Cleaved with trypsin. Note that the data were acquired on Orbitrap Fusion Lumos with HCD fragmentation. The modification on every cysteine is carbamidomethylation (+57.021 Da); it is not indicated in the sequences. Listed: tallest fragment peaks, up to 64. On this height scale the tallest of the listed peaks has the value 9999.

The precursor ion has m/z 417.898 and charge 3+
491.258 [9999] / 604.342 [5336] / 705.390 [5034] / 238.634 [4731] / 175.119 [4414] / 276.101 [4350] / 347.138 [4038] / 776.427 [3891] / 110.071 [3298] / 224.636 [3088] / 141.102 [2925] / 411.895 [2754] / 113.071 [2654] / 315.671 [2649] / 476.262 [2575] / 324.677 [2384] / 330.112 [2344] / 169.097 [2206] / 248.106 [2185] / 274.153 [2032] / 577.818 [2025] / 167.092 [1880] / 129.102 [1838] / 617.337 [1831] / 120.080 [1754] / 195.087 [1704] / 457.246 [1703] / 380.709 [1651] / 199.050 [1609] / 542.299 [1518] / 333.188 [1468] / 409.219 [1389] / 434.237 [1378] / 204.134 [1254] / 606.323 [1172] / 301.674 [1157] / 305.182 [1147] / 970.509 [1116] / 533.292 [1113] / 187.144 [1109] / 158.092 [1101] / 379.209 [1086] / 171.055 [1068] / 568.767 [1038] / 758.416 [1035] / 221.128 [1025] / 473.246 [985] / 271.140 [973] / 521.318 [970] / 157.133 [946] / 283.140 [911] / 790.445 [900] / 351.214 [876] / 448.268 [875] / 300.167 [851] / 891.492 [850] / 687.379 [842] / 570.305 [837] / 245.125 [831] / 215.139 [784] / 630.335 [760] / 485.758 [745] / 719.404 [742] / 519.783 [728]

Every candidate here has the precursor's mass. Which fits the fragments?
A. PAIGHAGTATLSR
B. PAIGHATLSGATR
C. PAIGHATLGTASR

It is C, PAIGHATLGTASR. Ion types: b and y; matched: 12 for A, 15 for B and 17 for C.

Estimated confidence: 99%
Peak assignments:
| m/z | ion |
|---|---|
| 110.07 | imm H |
| 141.10 | a2+ |
| 158.09 | y1-NH3+ |
| 167.09 | internal GH-CO |
| 169.10 | b2+ |
| 175.12 | y1+ |
| 187.14 | internal TL-CO |
| 195.09 | internal GH |
| 215.14 | internal TL |
| 238.63 | b5++ |
| 245.13 | y2-NH3+ |
| 274.15 | b6++ |
| 315.67 | b7-H2O++ |
| 324.68 | b7++ |
| 333.19 | y3+ |
| 379.21 | internal AIGH |
| 411.90 | p-H2O+++ |
| 434.24 | y4+ |
| 448.27 | a5+ |
| 457.25 | y9++ |
| 473.25 | y5-H2O+ |
| 476.26 | b5+ |
| 485.76 | y10++ |
| 491.26 | y5+ |
| 533.29 | y11-H2O++ |
| 542.30 | y11++ |
| 577.82 | y12++ |
| 604.34 | y6+ |
| 630.34 | b7-H2O+ |
| 687.38 | y7-H2O+ |
| 705.39 | y7+ |
| 758.42 | y8-H2O+ |
| 776.43 | y8+ |
| 970.51 | y10+ |